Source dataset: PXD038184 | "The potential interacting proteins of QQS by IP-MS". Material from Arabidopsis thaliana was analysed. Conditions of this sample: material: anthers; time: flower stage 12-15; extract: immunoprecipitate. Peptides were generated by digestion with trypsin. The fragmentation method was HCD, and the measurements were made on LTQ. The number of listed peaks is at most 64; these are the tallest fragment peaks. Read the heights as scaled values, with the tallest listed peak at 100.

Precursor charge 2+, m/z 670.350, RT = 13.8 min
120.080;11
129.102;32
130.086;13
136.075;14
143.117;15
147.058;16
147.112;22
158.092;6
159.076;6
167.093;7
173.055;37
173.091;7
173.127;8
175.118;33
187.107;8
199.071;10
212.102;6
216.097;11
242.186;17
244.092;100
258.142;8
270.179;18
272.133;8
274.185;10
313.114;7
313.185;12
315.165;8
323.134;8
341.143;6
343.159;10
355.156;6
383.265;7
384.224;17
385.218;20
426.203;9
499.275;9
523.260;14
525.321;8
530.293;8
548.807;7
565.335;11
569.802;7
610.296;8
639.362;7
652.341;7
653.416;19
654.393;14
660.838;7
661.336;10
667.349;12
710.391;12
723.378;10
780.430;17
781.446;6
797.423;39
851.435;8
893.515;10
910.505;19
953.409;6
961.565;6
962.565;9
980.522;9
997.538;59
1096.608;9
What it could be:
* DGAVSLSANHLQK [confident]
Molecular formula: C56H94N18O20
Calculated mass: 1338.6892 Da
Precursor neutral mass: 1338.685 Da
Stretches of unproven order: D1-G2, A8-Q12
Ion assignments: b3 244.09, y9 997.54, y7 797.42, b2 173.06, y1-H2O 129.10, y1 147.11, y8 910.51, y1-NH3 130.09, y6 710.39, a3 216.10, b4 343.16, y10 1096.61, y9(2+) 499.28, a4 315.17, int VS 187.11, y2-NH3 258.14, y10(2+) 548.81, int SA 159.08